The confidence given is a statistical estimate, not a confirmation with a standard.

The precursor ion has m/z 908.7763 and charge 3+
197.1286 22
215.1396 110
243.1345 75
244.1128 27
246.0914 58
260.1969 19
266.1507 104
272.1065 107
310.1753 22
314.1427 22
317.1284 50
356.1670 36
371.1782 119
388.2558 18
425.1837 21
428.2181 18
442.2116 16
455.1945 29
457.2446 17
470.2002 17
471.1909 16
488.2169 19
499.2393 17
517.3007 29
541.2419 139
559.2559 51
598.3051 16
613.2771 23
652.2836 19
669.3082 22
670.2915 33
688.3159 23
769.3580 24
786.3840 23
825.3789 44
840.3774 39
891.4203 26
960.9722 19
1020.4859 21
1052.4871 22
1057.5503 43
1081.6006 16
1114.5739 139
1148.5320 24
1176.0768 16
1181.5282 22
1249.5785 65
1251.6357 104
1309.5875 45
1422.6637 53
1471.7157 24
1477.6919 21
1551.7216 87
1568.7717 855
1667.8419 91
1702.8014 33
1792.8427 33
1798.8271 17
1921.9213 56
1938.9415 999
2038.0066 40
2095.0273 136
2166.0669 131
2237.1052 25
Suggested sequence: EIMNAAGVPC[+71.0371]VPGYHGPEQSVEQLK [75%]
Measured neutral mass: 2723.307 Da
Annotation: {"260.1969": "y2", "388.2558": "y3", "517.3007": "y4", "1057.5503": "y9", "1114.5739": "y10", "1251.6357": "y11", "1471.7157": "y13", "1568.7717": "y14", "1667.8419": "y15", "1938.9415": "y17", "2038.0066": "y18", "2095.0273": "y19", "2166.0669": "y20", "2237.1052": "y21", "1176.0768": "y22++", "243.1345": "b2", "488.2169": "b4", "559.2559": "b5", "786.3840": "b8", "1921.9213": "y17-NH3", "960.9722": "y17-H2O++", "356.1670": "b3-H2O", "471.1909": "b4-NH3", "541.2419": "b5-H2O", "669.3082": "b7-H2O", "670.2915": "b7-NH3", "769.3580": "b8-NH3", "825.3789": "b16-H2O++", "215.1396": "a2", "197.1286": "internal VP", "244.1128": "internal PC[+71.0371]-CO", "246.0914": "internal MN", "272.1065": "internal PC[+71.0371]", "317.1284": "internal MNA", "371.1782": "internal VPC[+71.0371]", "688.3159": "internal PC[+71.0371]VPGY"}

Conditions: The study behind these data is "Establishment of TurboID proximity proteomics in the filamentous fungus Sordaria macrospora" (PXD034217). In terms of species, the sample is from Sordaria macrospora. Sample details: material: mycelium; medium: Sordaria Westergaard's medium with 50 nM biotin and 40 mg/L arginine; time: 4 days growth; treatment: biotin boost 10 µM, 30 min; extract: biotin affinity purification (Strep-Tactin). The peptides come from proteins digested with trypsin. For these measurements the instrument was Q Exactive HF. Fragments with a clear isotope pattern were recalculated as singly charged ions.